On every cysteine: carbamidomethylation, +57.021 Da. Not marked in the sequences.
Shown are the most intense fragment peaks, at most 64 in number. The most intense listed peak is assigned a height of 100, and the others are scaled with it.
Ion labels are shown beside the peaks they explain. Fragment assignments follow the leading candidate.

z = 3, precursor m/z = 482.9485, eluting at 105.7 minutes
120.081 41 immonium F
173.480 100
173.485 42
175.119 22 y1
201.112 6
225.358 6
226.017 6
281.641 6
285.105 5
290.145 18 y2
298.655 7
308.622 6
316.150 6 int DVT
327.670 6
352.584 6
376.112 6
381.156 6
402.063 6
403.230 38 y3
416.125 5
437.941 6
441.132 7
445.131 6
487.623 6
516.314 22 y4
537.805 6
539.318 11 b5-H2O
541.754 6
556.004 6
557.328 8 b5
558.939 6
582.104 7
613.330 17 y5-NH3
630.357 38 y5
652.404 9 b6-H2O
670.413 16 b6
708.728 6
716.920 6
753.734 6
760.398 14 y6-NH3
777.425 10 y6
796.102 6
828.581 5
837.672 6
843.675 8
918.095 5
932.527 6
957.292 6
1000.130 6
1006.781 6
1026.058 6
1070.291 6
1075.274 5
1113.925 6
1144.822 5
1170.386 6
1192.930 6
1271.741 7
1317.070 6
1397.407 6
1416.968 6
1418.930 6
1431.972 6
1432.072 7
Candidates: {"IKDVTLFNLIDR": "99%"}
Elemental formula: C66H111N17O19; Precursor mass error: -0.4 ppm; Intensity explained: 39%; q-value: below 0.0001; Source protein: MEKHLA domain-containing protein (CHLRE_03g186000v5, A0A2K3DY23); Location: 209-220; Taxon: Chlamydomonas reinhardtii; Measured neutral mass: 1445.824 Da; Stretches of unproven order: I1-T5

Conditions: Derived from Chlamydomonas reinhardtii. The proteins had been digested by trypsin. Instrument: Orbitrap Fusion, HCD.